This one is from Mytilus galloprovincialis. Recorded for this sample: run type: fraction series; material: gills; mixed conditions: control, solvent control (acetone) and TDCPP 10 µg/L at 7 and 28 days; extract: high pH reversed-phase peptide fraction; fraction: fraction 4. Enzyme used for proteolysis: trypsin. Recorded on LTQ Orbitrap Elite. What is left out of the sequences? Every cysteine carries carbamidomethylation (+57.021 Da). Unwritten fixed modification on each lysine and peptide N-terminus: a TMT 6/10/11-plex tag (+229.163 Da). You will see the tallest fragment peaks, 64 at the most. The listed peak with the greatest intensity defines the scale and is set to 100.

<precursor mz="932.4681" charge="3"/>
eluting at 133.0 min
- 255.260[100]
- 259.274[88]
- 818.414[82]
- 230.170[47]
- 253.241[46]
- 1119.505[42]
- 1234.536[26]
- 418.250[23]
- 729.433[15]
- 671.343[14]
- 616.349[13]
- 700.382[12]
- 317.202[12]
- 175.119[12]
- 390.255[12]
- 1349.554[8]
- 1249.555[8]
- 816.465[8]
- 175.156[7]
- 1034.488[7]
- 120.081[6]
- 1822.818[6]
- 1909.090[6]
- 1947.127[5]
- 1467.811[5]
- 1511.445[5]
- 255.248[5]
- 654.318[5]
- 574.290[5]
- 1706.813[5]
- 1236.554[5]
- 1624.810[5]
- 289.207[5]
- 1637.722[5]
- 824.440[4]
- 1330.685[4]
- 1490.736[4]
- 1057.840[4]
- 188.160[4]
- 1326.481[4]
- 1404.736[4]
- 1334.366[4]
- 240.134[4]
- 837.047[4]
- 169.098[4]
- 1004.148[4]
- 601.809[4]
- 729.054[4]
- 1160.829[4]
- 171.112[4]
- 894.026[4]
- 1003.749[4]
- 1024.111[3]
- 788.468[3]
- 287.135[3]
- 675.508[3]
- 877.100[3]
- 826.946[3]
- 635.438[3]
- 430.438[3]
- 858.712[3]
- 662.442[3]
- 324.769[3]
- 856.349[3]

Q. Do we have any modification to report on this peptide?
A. No, there is none to report.

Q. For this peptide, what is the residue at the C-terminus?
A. Arginine (R)

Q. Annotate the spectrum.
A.
* 175.119 = y1
* 574.290 = y5
* 671.343 = y6
* 818.414 = y7
* 1119.505 = y10
* 1234.536 = y11
* 1349.554 = y12
* 1706.813 = y13
* 317.202 = b1
* 418.250 = b2
* 616.349 = b4
* 729.433 = b5
* 816.465 = b6
* 287.135 = y2-NH3
* 654.318 = y6-NH3
* 289.207 = a1
* 390.255 = a2
* 788.468 = a6
* 240.134 = internal PAA
* 120.081 = Imm-F
* 230.170 = cleaved tag

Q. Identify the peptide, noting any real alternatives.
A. {"STPTISWSKDDADDFPAAQER": "secure, 99%"}

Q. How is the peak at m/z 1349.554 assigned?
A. The peak at m/z 1349.554 is assigned to y12, which represents the last 12 residues (DDADDFPAAQER), charge 1+.

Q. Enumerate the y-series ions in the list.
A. y1, y5, y6, y7, y10, y11, y12 and y13.

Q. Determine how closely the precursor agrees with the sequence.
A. The mass error is +0.3 ppm, as the calculated m/z is 932.4678.

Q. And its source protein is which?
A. Ig-like domain-containing protein (MGAL_10B037132, A0A8B6DZ33), residues 266 to 286.